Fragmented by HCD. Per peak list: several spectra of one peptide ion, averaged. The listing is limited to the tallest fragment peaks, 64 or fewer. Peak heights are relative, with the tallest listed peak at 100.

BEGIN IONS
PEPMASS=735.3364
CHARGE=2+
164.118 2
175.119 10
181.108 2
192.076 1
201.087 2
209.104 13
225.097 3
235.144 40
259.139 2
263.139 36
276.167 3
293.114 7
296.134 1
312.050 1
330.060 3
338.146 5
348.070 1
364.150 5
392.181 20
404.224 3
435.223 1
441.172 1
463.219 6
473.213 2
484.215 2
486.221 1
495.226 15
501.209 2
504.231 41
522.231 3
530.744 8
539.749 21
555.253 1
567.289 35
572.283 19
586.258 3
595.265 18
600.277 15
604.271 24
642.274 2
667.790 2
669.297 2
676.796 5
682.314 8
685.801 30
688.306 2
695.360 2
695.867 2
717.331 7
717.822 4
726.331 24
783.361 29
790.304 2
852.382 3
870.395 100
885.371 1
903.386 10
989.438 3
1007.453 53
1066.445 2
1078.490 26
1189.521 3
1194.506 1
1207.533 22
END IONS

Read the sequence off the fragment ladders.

Precursor neutral mass is 1468.658 Da (m/z 735.3364, charge state 2+).

The y ladder begins at 19.018 (water plus a proton) and is read from the C-terminus:
y1 175.119: +156.101 = R
y2 276.167: +101.048 = T
y3 404.224: +128.057 = Q
y4 567.289: +163.065 = Y
y5 682.314: +115.025 = D
y6 783.361: +101.047 = T
y7 870.395: +87.034 = S
y8 1007.453: +137.058 = H
y9 1078.490: +71.037 = A
y10 1207.533: +129.043 = E
Last y ion to MH+: 262.13 = possibly V + Y (order not shown)

b series from the N-terminal end, starting value H+ (1.007):
b2 263.139: +262.132 = possibly V + Y (order not shown)
b3 392.181: +129.042 = E
b4 463.219: +71.038 = A
b5 600.277: +137.058 = H
b(n) 903.386: +303.109 = a gap of unknown composition
b(n) 1066.445: +163.059 = Y
b(n) 1194.506: +128.061 = Q
From the last b ion to the whole peptide (MH+, less water): 257.15 = possibly E + K, or R + T (order not shown)

So far the sequence reads [gap 262.132]EAHSTDYQTR, with masses in place of the unread parts.

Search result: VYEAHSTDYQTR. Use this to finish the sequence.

Gap 262.132 -> VY (262.132)
Peptide mass: 1468.658 Da (calculated).

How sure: confident, 99%
Peaks accounted for: 175.12 = y1; 276.17 = y2; 404.22 = y3; 567.29 = y4; 682.31 = y5; 783.36 = y6; 870.40 = y7; 1007.45 = y8; 504.23 = y8^2+; 1078.49 = y9; 539.75 = y9^2+; 1207.53 = y10; 604.27 = y10^2+; 685.80 = y11^2+; 263.14 = b2; 392.18 = b3; 463.22 = b4; 600.28 = b5; 903.39 = b8; 1066.45 = b9; 1194.51 = b10; 259.14 = y2-NH3; 852.38 = y7-H2O; 989.44 = y8-H2O; 495.23 = y8-H2O^2+; 530.74 = y9-H2O^2+; 1189.52 = y10-H2O; 595.27 = y10-H2O^2+; 676.80 = y11-H2O^2+; 669.30 = b6-H2O; 885.37 = b8-H2O; 235.14 = a2; 435.22 = a4; 572.28 = a5; 726.33 = prec-H2O^2+; 181.11 = internal AH-CO; 201.09 = internal EA; 209.10 = internal AH; 225.10 = internal HS; 293.11 = internal YE; 296.13 = internal AHS; 338.15 = internal EAH; 364.15 = internal YEA; 441.17 = internal HSTD; 501.21 = internal YEAH